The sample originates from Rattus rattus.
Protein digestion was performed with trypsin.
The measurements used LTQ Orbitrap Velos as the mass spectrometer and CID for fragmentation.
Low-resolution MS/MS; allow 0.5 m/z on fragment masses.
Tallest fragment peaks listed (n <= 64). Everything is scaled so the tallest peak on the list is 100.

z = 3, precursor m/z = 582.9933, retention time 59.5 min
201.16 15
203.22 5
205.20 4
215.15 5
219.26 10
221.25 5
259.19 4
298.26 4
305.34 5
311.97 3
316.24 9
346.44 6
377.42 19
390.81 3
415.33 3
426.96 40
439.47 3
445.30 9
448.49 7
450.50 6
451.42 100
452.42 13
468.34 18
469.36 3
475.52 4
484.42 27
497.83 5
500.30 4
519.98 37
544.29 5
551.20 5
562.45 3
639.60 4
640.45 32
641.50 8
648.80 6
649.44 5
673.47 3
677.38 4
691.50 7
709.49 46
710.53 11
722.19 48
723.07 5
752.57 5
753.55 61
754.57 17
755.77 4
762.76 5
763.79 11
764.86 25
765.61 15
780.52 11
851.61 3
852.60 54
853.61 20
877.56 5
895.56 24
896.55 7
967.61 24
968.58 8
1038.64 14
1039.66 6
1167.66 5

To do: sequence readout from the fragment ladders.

The 3+ precursor ion, m/z 582.9933, has neutral mass 1745.958 Da.

Reading from the C-terminal end, the y series starts at water plus a proton (19.018):
y1 451.42: +432.40 = K(+304.21)
y3 709.49: +258.07 = a gap consistent with E + E
y4 780.52: +71.03 = A
y5 895.56: +115.04 = D
What is left from the last y ion to MH+: 851.41 = possibly D + K(+304.21), after taking off the terminal +304.21

b series, N-terminal residue first, counted from a proton (1.007):
b1 468.34: +467.33 = Y with the terminal +304.21
b? 753.55: +285.21 = possibly E + R, or V + W
b? 852.60: +99.05 = V
b? 967.61: +115.01 = D
b? 1038.64: +71.03 = A
b? 1167.66: +129.02 = E
From the last b ion to the whole peptide (MH+, less water): 561.29 = possibly E + K(+304.21)

The complement of y 451.42 lies 128.89 from b 1167.66: E

The steps fix [+304.2054]-Y(285.21 Da)VDAEEK[+304.2054], where a mass stands for residues that they leave open.

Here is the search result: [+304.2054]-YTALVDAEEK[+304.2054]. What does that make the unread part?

TAL weighs 285.169, for the gap of 285.21.
Whole peptide: calculated 1745.966 Da, measured 1745.958.

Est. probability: 0.99
Fragment ions: y1 451.42, y3 709.49, y4 780.52, y4++ 390.81, y5 895.56, y5++ 448.49, y6++ 497.83, b1 468.34, b4 753.55, b4++ 377.42, b5 852.60, b5++ 426.96, b6 967.61, b6++ 484.42, b7 1038.64, b7++ 519.98, b8 1167.66, y2-H2O 562.45, y3-H2O 691.50, y5-H2O 877.56, b3 or y9++ 640.45, y1 isotope 452.42, b1 isotope 469.36, y3 isotope 710.53, b4 isotope 754.57, b5 isotope 853.61, y5 isotope 896.55, b6 isotope 968.58, b7 isotope 1039.66